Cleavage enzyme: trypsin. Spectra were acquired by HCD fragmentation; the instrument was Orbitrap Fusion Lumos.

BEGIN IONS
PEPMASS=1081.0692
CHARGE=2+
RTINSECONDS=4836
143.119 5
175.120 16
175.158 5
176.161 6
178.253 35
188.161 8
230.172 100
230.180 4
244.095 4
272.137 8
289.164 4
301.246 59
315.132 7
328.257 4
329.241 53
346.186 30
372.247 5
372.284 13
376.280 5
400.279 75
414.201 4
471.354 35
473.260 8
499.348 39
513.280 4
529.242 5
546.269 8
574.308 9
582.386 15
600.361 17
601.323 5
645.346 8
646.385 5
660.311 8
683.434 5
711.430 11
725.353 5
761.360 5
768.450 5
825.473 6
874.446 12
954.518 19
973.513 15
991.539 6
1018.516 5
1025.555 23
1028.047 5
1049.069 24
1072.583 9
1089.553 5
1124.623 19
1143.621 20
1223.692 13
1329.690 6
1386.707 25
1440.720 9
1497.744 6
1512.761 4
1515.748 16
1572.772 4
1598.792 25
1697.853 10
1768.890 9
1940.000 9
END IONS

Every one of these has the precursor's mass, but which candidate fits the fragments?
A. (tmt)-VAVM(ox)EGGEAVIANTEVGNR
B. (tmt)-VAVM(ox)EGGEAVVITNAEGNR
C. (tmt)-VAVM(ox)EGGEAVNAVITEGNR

Candidate B: (tmt)-VAVM(ox)EGGEAVVITNAEGNR. Matched b and y ions: 15 for A, 19 for B and 15 for C.

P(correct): 0.99
Interpreted peaks:
m/z 175.120: y1
m/z 230.172: intact tag
m/z 244.095: int EGG
m/z 272.137: y2-NH3
m/z 289.164: y2
m/z 301.246: a1
m/z 315.132: int NAE
m/z 329.241: b1
m/z 346.186: y3
m/z 372.284: a2
m/z 400.279: b2
m/z 471.354: a3
m/z 499.348: b3
m/z 529.242: y5-NH3
m/z 546.269: y5
m/z 582.386: b4-CH4SO
m/z 646.385: b4
m/z 660.311: y6
m/z 711.430: b5-CH4SO
m/z 761.360: y7
m/z 768.450: b6-CH4SO
m/z 825.473: b7-CH4SO
m/z 874.446: y8
m/z 954.518: b8-CH4SO
m/z 973.513: y9
m/z 1018.516: b8
m/z 1025.555: b9-CH4SO
m/z 1049.069: parent-CH4SO 2+
m/z 1072.583: y10
m/z 1089.553: b9
m/z 1124.623: b10-CH4SO
m/z 1143.621: y11
m/z 1223.692: b11-CH4SO
m/z 1329.690: y13
m/z 1386.707: y14
m/z 1497.744: y15-H2O
m/z 1515.748: y15
m/z 1598.792: y16-CH4SO
m/z 1697.853: y17-CH4SO
m/z 1768.890: y18-CH4SO